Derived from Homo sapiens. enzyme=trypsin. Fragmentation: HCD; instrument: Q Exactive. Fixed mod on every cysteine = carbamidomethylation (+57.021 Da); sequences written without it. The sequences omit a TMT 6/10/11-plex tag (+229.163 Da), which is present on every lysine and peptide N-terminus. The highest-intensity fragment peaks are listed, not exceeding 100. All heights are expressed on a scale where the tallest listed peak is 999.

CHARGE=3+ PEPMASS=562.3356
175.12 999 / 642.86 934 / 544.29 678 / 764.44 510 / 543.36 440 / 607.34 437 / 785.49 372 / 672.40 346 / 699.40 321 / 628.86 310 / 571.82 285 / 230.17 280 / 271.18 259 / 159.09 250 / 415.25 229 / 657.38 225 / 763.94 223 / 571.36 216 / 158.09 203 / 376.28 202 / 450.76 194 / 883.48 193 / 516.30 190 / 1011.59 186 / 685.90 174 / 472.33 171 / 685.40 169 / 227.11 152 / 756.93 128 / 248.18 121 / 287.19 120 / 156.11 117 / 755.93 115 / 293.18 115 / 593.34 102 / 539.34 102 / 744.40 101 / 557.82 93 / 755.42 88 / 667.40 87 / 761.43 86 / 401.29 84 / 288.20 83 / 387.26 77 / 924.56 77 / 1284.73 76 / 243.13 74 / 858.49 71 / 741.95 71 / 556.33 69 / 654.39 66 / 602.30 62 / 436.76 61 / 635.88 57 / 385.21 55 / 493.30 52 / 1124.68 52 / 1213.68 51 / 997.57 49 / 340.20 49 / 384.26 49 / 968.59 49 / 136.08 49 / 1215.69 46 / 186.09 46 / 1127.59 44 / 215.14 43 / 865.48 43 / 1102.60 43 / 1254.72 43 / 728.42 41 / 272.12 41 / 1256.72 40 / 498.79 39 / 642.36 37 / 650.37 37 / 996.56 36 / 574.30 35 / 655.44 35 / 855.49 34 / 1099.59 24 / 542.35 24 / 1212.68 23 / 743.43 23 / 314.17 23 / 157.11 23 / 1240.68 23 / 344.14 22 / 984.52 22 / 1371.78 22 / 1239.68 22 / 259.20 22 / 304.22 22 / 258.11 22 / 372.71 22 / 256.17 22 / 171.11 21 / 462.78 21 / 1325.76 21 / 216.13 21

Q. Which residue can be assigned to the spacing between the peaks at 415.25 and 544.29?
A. The spacing of 129.04 matches glutamate (E), whose residue mass is 129.04.

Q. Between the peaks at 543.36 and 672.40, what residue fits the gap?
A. With a residue mass of 129.04, glutamate (E) matches the gap of 129.04.

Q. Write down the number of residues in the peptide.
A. Peptide length = 13 residues.

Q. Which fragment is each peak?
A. y(1) +R at 175.12 | y(2) +L at 288.20 | y(3) +I at 401.29 | y(4) +A at 472.33 | y(5) +A at 543.36 | y(6) +E at 672.40 | y(7) +L at 785.49 | y(10)++ +LSR at 571.36 | y(11)++ +E at 635.88 | b(1) +G at 287.19 | b(2) +Q at 415.25 | b(3) +E at 544.29 | b(4) +L at 657.38 | b(5) +S at 744.40 | b(6)++ +R at 450.76 | b(8)++ +LE at 571.82 | b(9) +A at 1213.68 | b(9)++ at 607.34 | b(10)++ +A at 642.86 | b(11)++ +I at 699.40 | y(1)-H2O at 157.11 | y(1)-NH3 at 158.09 | y(2)-NH3 at 271.18 | y(3)-NH3 at 384.26 | y(6)-H2O at 654.39 | y(8)-NH3 at 924.56 | y(8)-NH3++ at 462.78 | y(9)-NH3 at 1011.59 | y(10)-NH3 at 1124.68 | b(6)-NH3 at 883.48 | b(7)-NH3 at 996.56 | b(7)-NH3++ at 498.79 | a(1) at 259.20 | a(2) at 387.26 | a(3) at 516.30 | precursor-H2O+++ at 556.33 | EL-CO internal at 215.14 | EL internal at 243.13 | AAI internal at 256.17 | QE internal at 258.11 | EAA internal at 272.12 | LEA internal at 314.17 | LEAA internal at 385.21 | tag ion at 230.17

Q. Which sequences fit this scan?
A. GQELSRLEAAILR
Confidence: 0.99
Other candidates: n/a

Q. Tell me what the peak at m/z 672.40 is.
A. m/z 672.40 corresponds to y(6), i.e. the last 6 residues (EAAILR), charge 1+.

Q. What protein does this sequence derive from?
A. Envoplakin (EVPL, Q92817), residues 1635 to 1647.